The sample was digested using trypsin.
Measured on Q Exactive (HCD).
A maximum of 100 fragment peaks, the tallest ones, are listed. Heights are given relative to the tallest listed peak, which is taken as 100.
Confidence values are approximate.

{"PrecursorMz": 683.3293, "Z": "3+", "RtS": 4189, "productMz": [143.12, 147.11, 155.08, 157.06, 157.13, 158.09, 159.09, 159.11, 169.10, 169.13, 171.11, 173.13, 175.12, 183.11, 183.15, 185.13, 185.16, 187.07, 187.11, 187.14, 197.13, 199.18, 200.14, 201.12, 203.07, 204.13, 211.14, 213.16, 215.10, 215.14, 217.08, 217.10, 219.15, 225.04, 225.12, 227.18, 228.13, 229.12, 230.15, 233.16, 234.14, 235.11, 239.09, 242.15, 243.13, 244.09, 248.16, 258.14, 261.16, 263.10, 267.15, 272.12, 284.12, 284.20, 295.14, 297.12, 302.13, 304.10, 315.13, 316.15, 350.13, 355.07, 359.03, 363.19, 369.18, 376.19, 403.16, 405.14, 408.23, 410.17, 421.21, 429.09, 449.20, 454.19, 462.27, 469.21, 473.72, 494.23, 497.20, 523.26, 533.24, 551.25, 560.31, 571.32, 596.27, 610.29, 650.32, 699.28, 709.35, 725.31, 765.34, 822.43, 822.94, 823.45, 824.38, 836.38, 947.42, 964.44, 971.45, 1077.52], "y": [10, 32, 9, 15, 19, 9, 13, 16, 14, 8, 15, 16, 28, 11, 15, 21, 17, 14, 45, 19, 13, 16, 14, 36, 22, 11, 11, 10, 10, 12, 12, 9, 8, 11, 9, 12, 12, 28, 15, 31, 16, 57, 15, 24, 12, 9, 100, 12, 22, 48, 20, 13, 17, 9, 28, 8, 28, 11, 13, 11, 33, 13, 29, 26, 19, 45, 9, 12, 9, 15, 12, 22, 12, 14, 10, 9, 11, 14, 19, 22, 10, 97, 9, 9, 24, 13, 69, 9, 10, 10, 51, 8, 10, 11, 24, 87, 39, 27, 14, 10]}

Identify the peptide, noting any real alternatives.
VSDFFLDFLQADVGMDTK, confident

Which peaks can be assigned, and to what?
147.11 is y1 | 159.11 is a2 | 169.10 is b2-H2O | 187.11 is b2 | 230.15 is y2-H2O | 248.16 is y2 | 272.12 is internal-DVG | 284.12 is b3-H2O | 302.13 is b3 | 304.10 is internal-GMD | 315.13 is internal-QAD | 350.13 is internal-SDF | 363.19 is y3 | 376.19 is internal-FLD | 403.16 is internal-DVGM | 405.14 is internal-GMDT | 408.23 is internal-FFL | 410.17 is internal-DFF | 421.21 is a4 | 449.20 is b4 | 473.72 is y9-H2O(2+) | 494.23 is y4 | 497.20 is internal-SDFF | 523.26 is internal-DFFL | 533.24 is y5-H2O | 551.25 is y5 | 596.27 is b5 | 650.32 is y6 | 709.35 is b6 | 765.34 is y7 | 824.38 is b7 | 836.38 is y8 | 947.42 is y9-NH3 | 964.44 is y9 | 971.45 is b8 | 1077.52 is y10

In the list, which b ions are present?
b2, b3, b4, b5, b6, b7 and b8.

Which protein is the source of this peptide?
Nucleoid-associated protein VSAL_I1059 (VSAL_I1059, B6EIV0), residues 179 to 196.

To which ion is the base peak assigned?
The peak at m/z 248.16 is assigned to y2, which represents the last 2 residues (TK), charge 1+.